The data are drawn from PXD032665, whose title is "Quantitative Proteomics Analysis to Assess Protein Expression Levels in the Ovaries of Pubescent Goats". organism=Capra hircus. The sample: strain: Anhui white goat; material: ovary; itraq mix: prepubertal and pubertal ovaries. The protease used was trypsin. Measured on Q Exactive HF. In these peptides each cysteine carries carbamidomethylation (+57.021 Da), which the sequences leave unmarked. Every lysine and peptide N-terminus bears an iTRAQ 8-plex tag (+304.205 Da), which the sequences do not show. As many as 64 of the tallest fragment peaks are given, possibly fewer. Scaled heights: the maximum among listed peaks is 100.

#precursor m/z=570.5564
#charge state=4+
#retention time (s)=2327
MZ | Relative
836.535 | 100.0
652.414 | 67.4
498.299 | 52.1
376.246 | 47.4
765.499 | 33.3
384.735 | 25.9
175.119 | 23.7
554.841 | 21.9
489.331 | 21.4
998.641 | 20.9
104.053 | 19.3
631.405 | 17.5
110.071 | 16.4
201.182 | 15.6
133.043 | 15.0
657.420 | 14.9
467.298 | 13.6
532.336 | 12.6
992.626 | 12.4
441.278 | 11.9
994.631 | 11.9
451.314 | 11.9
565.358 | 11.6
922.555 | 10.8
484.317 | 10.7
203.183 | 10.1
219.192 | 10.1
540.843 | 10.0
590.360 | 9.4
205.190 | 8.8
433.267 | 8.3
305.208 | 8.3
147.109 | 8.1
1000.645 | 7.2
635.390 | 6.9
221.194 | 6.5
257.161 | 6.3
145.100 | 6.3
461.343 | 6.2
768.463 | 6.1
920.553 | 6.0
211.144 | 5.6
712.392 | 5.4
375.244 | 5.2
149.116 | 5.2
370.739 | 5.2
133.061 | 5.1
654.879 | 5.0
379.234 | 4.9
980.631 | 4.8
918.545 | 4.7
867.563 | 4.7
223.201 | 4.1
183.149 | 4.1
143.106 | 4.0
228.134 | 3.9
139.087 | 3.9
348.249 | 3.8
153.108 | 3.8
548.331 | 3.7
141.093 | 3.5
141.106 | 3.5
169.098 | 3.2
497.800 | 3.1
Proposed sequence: QVVHLNLAEDCMNK (almost certain, 99%)
Share of listed intensity explained: 31%
Bonds covered: 12 of 13
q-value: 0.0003
Organism: Capra hircus
Peaks accounted for:
| m/z | ion |
|---|---|
| 498.299 | b6^2+ |
| 384.735 | b4^2+ |
| 554.841 | b7^2+ |
| 104.053 | immonium M |
| 631.405 | b3 |
| 110.071 | immonium H |
| 133.043 | immonium C(cam) |
| 532.336 | b2 |
| 441.278 | b5^2+ |
| 451.314 | y1 |
| 565.358 | y2 |
| 590.360 | b8^2+ |
| 433.267 | b1 |
| 305.208 | whole tag |
| 768.463 | b4 |
| 712.392 | b10^2+ |
| 654.879 | b9^2+ |
| 548.331 | y2-17 |